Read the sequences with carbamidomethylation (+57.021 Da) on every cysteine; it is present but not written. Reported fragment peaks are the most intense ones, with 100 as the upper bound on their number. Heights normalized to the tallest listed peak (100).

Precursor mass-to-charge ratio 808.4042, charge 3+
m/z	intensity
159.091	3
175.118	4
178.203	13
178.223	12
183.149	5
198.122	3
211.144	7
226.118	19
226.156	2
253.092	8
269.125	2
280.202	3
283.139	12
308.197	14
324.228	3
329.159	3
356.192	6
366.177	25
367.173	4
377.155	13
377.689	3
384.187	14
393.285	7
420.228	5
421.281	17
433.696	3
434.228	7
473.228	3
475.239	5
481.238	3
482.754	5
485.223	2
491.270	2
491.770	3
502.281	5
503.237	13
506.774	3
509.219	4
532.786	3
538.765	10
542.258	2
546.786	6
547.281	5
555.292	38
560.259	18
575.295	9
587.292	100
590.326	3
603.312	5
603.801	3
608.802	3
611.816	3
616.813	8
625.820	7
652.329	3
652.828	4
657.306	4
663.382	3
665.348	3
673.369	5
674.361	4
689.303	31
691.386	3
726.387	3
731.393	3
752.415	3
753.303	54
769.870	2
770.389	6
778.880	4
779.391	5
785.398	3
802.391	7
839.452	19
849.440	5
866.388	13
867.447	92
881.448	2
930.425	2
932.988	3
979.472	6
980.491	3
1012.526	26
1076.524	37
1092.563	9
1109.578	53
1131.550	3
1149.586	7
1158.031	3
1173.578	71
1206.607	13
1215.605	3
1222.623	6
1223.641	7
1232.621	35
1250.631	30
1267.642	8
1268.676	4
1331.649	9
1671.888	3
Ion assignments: 175.118 -> y1, 509.219 -> y4, 753.303 -> y6, 377.155 -> y6^2+, 866.388 -> y7, 433.696 -> y7^2+, 979.472 -> y8, 1076.524 -> y9, 538.765 -> y9^2+, 1173.578 -> y10, 587.292 -> y10^2+, 1331.649 -> y12, 778.880 -> y14^2+, 253.092 -> b2, 366.177 -> b3, 503.237 -> b4, 560.259 -> b5, 657.306 -> b6, 329.159 -> b6^2+, 377.689 -> b7^2+, 867.447 -> b8, 434.228 -> b8^2+, 482.754 -> b9^2+, 1092.563 -> b10, 546.786 -> b10^2+, 1149.586 -> b11, 575.295 -> b11^2+, 1250.631 -> b12, 625.820 -> b12^2+, 689.303 -> y6-CH4SO, 802.391 -> y7-CH4SO, 481.238 -> y8-H2O^2+, 1012.526 -> y9-CH4SO, 1109.578 -> y10-CH4SO, 555.292 -> y10-CH4SO^2+, 1267.642 -> y12-CH4SO, 485.223 -> b4-H2O, 849.440 -> b8-H2O, 1232.621 -> b12-H2O, 616.813 -> b12-H2O^2+, 475.239 -> a4, 839.452 -> a8, 183.149 -> int(PL-CO), 198.122 -> int(PQ-CO), 211.144 -> int(PL), 226.118 -> int(PQ), 283.139 -> int(PQG), 308.197 -> int(PPL), 324.228 -> int(PLL), 384.187 -> int(PQGT), 421.281 -> int(PPLL)
Putative IDs:
  DHLHGPPLPQGTPPLLPM(+15.99)SCSR | 99%
PTMs: oxidation on M18
Molecular formula: C105H167N31O31S2
Monoisotopic mass: 2422.1886 Da
Intensity explained: 81%
Cleavages seen: 17 of 21
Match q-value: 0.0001
Measured neutral mass: 2422.191 Da
Residues the ladder does not order: D1-H2, P17-M18, S19-S21

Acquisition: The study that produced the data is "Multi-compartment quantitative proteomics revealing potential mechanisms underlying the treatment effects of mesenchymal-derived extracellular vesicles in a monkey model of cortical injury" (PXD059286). The sample was prepared from Macaca mulatta. Sample details: material: depleted plasma; health: cortical injury of primary motor cortex; time: 14 days after injury (before second infusion). The peptides come from proteins digested with trypsin. The spectra come from Orbitrap Fusion Lumos, and fragmentation was by HCD.